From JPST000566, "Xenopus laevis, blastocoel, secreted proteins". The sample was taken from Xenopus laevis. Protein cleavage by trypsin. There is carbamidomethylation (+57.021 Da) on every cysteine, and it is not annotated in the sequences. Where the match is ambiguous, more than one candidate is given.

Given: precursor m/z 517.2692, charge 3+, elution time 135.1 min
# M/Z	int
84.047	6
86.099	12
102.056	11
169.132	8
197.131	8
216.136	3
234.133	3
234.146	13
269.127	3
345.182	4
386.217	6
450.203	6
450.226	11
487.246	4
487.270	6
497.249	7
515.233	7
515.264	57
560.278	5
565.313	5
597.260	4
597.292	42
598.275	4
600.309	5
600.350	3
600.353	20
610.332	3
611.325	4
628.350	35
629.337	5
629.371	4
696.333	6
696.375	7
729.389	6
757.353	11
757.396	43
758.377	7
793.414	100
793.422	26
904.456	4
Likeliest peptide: ERTQIEPVFSESK (very high)
PTMs: none | Molecular formula: C67H108N18O24 | Precursor error: +4.8 ppm | Explained intensity: 81% | Bonds covered: 7 of 12 | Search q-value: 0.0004 | Measured neutral mass: 1548.786 Da | Residues the ladder does not order: E1-Q4, S10-E11, S12-K13
Labelled peaks: 793.414 y7 | 515.264 b4 | 757.396 b6 | 597.292 y5 | 628.350 b5 | 600.353 a5 | 234.146 y2 | 86.099 imm. L/I | 102.056 a1 | 450.226 y4 | 197.131 internal PV | 169.132 internal PV-CO | 497.249 b4-H2O | 696.375 y6 | 729.389 a6 | 487.270 a4 | 84.047 imm. E-H2O | 386.217 internal RTQ | 560.278 internal PVFSE | 611.325 b5-NH3 | 345.182 y3-H2O | 904.456 y8-H2O | 216.136 y2-H2O | 610.332 b5-H2O | 269.127 b2-NH3